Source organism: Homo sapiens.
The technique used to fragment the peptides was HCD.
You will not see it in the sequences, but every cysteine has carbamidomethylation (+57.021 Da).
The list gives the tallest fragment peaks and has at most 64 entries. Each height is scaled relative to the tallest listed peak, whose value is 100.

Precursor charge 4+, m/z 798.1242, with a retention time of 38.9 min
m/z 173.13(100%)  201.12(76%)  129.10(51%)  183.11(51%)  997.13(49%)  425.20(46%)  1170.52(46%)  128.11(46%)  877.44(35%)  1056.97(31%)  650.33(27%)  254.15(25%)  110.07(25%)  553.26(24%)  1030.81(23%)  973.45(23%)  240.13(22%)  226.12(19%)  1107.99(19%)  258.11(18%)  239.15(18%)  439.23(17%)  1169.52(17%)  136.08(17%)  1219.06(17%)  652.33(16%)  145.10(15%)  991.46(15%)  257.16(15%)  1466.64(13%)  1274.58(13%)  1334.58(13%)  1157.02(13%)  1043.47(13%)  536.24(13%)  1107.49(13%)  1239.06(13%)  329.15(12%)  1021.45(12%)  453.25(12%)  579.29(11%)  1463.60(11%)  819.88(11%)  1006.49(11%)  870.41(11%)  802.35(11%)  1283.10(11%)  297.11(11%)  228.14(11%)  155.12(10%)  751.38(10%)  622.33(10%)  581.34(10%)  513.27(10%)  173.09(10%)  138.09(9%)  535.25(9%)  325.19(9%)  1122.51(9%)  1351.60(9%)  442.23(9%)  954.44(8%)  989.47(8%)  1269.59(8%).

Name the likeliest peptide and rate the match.
VTAGEALAHPYFESLHDTEDEPQVQKYD (99%)

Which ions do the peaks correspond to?
immonium H 110.07; immonium Y 136.08; internal TA-CO 145.10; internal TA 173.09; a_2 173.13; b_2-H2O 183.11; b_2 201.12; internal PQ 226.12; internal QV 228.14; b_3-H2O 254.15; internal QK 257.16; internal AGE 258.11; y_2 297.11; internal PQV 325.19; internal AGEA 329.15; y_3 425.20; y_7++ 439.23; internal PQVQ 453.25; y_4-H2O 535.25; y_4-NH3 536.24; y_4 553.26; internal PQVQK 581.34; y_5 652.33; y_13++ 802.35; y_7 877.44; y_24+++ 954.44; y_25+++ 973.45; y_8-NH3 989.47; y_26+++ 997.13; y_8 1006.49; y_27+++ 1030.81; b_21++ 1157.02; y_19++ 1170.52; y_20++ 1239.06; b_23++ 1269.59; y_21++ 1274.58; y_11-NH3 1334.58; y_11 1351.60; y_12 1466.64

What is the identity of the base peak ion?
Ion a_2 is the peak at m/z 173.13: the first 2 residues (VT), charge 1+, minus CO.

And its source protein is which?
Mitogen-activated protein kinase 12 (MAPK12, P53778), residues 300 to 327.

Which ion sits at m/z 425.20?
Ion y_3 is the peak at m/z 425.20: the last 3 residues (KYD), charge 1+.